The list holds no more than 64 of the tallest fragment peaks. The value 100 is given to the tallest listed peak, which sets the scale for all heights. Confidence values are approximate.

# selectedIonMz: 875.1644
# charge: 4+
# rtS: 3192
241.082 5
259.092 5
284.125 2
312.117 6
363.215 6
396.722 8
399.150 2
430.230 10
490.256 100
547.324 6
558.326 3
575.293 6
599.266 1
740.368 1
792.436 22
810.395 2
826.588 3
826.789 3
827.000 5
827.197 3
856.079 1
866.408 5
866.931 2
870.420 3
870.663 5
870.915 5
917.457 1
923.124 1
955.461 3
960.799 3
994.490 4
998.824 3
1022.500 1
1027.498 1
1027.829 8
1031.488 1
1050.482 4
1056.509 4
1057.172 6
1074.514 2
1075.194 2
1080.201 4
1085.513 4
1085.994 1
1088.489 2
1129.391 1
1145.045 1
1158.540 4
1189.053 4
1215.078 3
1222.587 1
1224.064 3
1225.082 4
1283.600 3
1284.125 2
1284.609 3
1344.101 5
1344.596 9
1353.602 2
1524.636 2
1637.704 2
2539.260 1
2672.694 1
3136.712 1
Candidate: EEASSLNSLHLFSSSSNSHNNFISDPHKPDAK selected as M+1 [0.85]; or EEASSLN(+0.98)SLHLFSSSSNSHNNFISDPHKPDAK [0.05]
Modifications: none
Formula: C149H226N44O54
Bond coverage: 12 of 31
From protein: Zinc finger protein 644 (ZNF644, Q9H582)
Protein positions: 764-795
Order not shown by the fragments: S5-L6, N7-L9, F12-S18, H19-I23, S24-D25, P26-H27, P29-K32
Fragment matches (first sequence): 241.082 -> b2-H2O | 259.092 -> b2 | 284.125 -> internal PDA | 312.117 -> b3-H2O | 363.215 -> internal PHK | 396.722 -> y7 2+ | 399.150 -> b4-H2O | 430.230 -> y4 | 558.326 -> y5 | 575.293 -> internal PHKPD | 599.266 -> b6-H2O | 792.436 -> y7 | 810.395 -> y14 2+ | 856.079 -> y23 3+ | 870.420 -> precursor-H2O 4+ | 870.663 -> precursor-NH3 4+ | 870.915 -> precursor-NH3 4+ isotope | 960.799 -> y26 3+ | 994.490 -> y9 | 1027.498 -> y28 3+ | 1027.829 -> y28 3+ isotope | 1050.482 -> b10-H2O | 1056.509 -> y29 3+ | 1080.201 -> y30 3+ | 1158.540 -> y21 2+ | 1215.078 -> y22 2+ | 1283.600 -> y23 2+ | 1344.101 -> b25-H2O 2+ | 1344.596 -> b25-NH3 2+

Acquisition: Material from Homo sapiens was analysed. Sample details: strain: U2OS; treatment: untreated; time: 0 h; extract: His10-SUMO-2 conjugate purification (denaturing). Proteins were subjected to digestion with trypsin. These are HCD spectra.